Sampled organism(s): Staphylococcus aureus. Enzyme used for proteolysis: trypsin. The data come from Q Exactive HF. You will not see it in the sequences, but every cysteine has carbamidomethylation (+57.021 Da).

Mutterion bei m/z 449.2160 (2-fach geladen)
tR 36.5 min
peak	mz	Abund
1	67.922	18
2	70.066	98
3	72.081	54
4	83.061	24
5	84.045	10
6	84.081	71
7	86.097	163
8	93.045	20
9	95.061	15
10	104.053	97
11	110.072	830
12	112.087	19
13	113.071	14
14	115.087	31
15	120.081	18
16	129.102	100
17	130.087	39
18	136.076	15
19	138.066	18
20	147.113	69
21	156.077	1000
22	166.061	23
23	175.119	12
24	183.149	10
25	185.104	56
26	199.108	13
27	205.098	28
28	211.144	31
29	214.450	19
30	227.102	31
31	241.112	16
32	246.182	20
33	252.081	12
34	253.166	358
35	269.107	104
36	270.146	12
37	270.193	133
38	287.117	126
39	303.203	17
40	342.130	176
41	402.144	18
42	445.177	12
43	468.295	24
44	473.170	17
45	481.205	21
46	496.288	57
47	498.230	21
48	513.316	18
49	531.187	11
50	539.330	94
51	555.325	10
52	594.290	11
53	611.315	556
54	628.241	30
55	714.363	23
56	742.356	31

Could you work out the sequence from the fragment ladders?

The precursor is at m/z 449.2160, its charge is 2+, and its neutral mass is 896.417 Da.

y series, C-terminal end first, starting from the mass of water plus a proton (19.018):
y1 156.077: +137.059 = H
y2 287.117: +131.040 = M
y3 402.144: +115.027 = D
y4 531.187: +129.043 = E
y5 628.241: +97.054 = P
Going from the last y ion to the whole peptide (MH+): 269.18 = tentatively L/I + R, order unknown

Stepping through the b ions from the N-terminus, beginning from a proton (1.007):
b2 270.193: +269.186 = tentatively L/I + R, order unknown
b4 496.288: +226.095 = tentatively E + P, order unknown
b5 611.315: +115.027 = D
b6 742.356: +131.041 = M
What remains between the final b ion and the whole peptide (MH+, less water)? 137.06 = H

That gives [269.186]PEDMH; these steps do not settle the rest.

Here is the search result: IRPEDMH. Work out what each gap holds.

269.186 = IR (calculated 269.185)
The whole peptide comes to 896.417 Da, against 896.417 measured.

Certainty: 98%
Interpreted peaks: [(70.07, "immonium P"), (84.05, "immonium E-H2O"), (86.10, "immonium L/I"), (104.05, "immonium M"), (110.07, "immonium H"), (112.09, "immonium R-NH3"), (138.07, "y1-H2O"), (156.08, "y1"), (199.11, "PE-CO internal"), (227.10, "PE internal"), (253.17, "b2-NH3"), (269.11, "y2-H2O"), (270.19, "b2"), (287.12, "y2"), (342.13, "PED internal"), (402.14, "y3"), (468.30, "a4"), (473.17, "PEDM internal"), (496.29, "b4"), (498.23, "RPED internal"), (531.19, "y4"), (594.29, "b5-NH3"), (611.32, "b5"), (628.24, "y5"), (714.36, "a6"), (742.36, "b6")]